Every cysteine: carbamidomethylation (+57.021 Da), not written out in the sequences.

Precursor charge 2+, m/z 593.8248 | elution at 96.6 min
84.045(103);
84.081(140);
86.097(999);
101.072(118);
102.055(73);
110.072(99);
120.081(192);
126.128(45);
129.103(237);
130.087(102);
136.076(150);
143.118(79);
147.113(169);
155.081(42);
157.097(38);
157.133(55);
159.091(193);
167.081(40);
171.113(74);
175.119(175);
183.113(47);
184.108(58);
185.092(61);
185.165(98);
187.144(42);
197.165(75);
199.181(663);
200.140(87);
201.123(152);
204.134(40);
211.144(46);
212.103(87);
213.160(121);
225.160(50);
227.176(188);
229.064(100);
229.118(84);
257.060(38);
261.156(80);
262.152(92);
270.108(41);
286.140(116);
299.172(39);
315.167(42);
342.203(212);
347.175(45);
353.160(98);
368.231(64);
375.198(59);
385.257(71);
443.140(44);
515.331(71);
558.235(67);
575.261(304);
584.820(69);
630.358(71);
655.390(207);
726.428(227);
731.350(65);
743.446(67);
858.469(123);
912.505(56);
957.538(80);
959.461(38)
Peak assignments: 175.119 [y1], 515.331 [y4], 630.358 [y5], 743.446 [y6], 858.469 [y7], 957.538 [y8], 212.103 [b2-H2O], 101.072 [a1], 584.820 [precursor-H2O 2+], 84.045 [Q-NH3 immonium], 86.097 [L/I immonium]
Peptide call: QTVDLDQVIR
Confidence: very strong
Precursor error: -0.3 ppm | Share of listed intensity explained: 26% | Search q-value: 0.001 | From protein: peroxidase (skpo-3, H2KZ53) | Protein positions: 429-438 | Precursor neutral mass: 1185.635 Da

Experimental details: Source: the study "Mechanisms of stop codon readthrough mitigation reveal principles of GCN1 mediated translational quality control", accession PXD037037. Organisms in this study: Caenorhabditis elegans and Homo sapiens. The study examines how metazoan cells clear proteins made by stop codon readthrough into the 3′UTR, involving the BAG6 chaperone complex and the ribosome collision sensor GCN1. Proteomics covers affinity pull-downs (GFP-Trap interactome and mRNA pull-down of a YFP reporter) from C. elegans and samples from human HEK293 cells. The sample was digested using trypsin. The fragmentation method was HCD, and the measurements were made on Q Exactive HF.